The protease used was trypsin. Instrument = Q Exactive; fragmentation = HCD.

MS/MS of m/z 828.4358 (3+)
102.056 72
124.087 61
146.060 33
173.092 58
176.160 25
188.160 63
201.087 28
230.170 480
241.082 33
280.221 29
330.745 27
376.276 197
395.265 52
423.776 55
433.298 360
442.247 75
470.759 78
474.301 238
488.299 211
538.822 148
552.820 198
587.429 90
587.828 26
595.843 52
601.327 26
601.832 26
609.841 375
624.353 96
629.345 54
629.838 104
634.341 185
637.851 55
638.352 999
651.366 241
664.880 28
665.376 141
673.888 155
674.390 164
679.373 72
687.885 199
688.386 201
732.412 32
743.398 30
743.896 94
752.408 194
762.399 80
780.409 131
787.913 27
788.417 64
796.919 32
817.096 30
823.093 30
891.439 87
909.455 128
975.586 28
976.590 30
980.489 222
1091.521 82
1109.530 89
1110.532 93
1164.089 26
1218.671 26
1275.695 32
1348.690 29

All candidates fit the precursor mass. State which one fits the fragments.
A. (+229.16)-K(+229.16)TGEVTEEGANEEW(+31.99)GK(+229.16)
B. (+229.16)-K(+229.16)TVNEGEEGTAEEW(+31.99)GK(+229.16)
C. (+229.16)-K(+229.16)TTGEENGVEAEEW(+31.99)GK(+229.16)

C: (+229.16)-K(+229.16)TTGEENGVEAEEW(+31.99)GK(+229.16).

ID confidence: 0.90
Peak annotations: [(102.056, "imm. E"), (173.092, "EA-28 internal"), (201.087, "EA internal"), (230.170, "cleaved tag"), (376.276, "y1"), (395.265, "b3^2"), (423.776, "b4^2"), (433.298, "y2"), (488.299, "b5^2"), (552.820, "b6^2"), (587.429, "b1"), (601.327, "b7-17^2"), (601.832, "b7-17^2 13C"), (609.841, "b7^2"), (629.345, "b8-18^2"), (629.838, "b8-17^2"), (634.341, "y3-17"), (638.352, "b8^2"), (651.366, "y3"), (679.373, "b9-17^2"), (687.885, "b9^2"), (688.386, "b9^2 13C"), (743.398, "b10-18^2"), (743.896, "b10-17^2"), (752.408, "b10^2"), (762.399, "y4-18"), (780.409, "y4"), (891.439, "y5-18"), (909.455, "y5"), (975.586, "b5"), (976.590, "b5 13C"), (980.489, "y6"), (1091.521, "y7-18"), (1109.530, "y7"), (1110.532, "y7 13C"), (1218.671, "b7"), (1275.695, "b8")]